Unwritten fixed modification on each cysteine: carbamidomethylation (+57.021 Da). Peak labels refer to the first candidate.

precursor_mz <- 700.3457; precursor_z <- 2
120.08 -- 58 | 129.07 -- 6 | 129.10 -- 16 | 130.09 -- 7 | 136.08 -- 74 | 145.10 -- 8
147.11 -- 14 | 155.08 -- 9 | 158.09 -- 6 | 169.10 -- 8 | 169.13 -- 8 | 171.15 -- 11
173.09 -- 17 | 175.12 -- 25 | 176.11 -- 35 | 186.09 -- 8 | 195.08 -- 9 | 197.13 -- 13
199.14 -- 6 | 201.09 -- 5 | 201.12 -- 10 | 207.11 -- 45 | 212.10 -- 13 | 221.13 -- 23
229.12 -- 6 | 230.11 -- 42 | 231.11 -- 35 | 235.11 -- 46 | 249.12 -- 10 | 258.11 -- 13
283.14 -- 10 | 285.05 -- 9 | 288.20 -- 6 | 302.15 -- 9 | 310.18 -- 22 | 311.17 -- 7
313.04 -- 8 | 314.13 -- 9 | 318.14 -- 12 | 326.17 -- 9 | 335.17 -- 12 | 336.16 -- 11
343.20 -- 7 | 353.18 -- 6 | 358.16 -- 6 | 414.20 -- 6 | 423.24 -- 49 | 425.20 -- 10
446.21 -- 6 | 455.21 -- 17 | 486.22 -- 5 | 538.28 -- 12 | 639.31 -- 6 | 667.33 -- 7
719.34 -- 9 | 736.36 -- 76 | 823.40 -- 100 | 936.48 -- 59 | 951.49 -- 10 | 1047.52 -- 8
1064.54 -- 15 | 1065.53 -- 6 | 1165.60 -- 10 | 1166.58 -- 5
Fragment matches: [(175.12, "y(1) +R"), (423.24, "y(3) +FT"), (639.31, "y(5) +TD"), (736.36, "y(6) +P"), (823.40, "y(7) +S"), (936.48, "y(8) +L"), (1064.54, "y(9) +Q"), (1165.60, "y(10) +T"), (235.11, "b(2) +YA"), (336.16, "b(3) +T"), (158.09, "y(1)-NH3"), (719.34, "y(6)-NH3"), (1047.52, "y(9)-NH3"), (318.14, "b(3)-H2O"), (446.21, "b(4)-H2O"), (207.11, "a(2)"), (145.10, "int(AT-CO)"), (155.08, "int(AT-H2O)"), (173.09, "int(AT)"), (201.12, "int(LS)"), (212.10, "int(TQ-H2O)"), (221.13, "int(FT-CO)"), (230.11, "int(TQ)"), (231.11, "int(FT-H2O)"), (249.12, "int(FT)"), (314.13, "int(PTD)"), (343.20, "int(TQL)"), (120.08, "immonium F"), (136.08, "immonium Y")]
Ranking:
- YATQLSPTDFTR - almost certain, 99%
Elemental formula: C62H94N16O21; Theoretical neutral mass: 1398.6779 Da; Precursor error: -0.8 ppm; Share of listed intensity explained: 70%; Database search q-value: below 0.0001; Source protein: peptidoglycan lytic exotransglycosylase (slt, B4EY49); Organism: Proteus mirabilis; Precursor neutral mass: 1398.677 Da; Order not shown by the fragments: Y1-A2, T8-D9, F10-T11

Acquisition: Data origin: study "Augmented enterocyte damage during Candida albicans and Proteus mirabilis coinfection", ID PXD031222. Species in the dataset: Candida albicans and Proteus mirabilis HI4320. The enzyme used for digestion was trypsin. Instrument for these spectra: Q Exactive HF.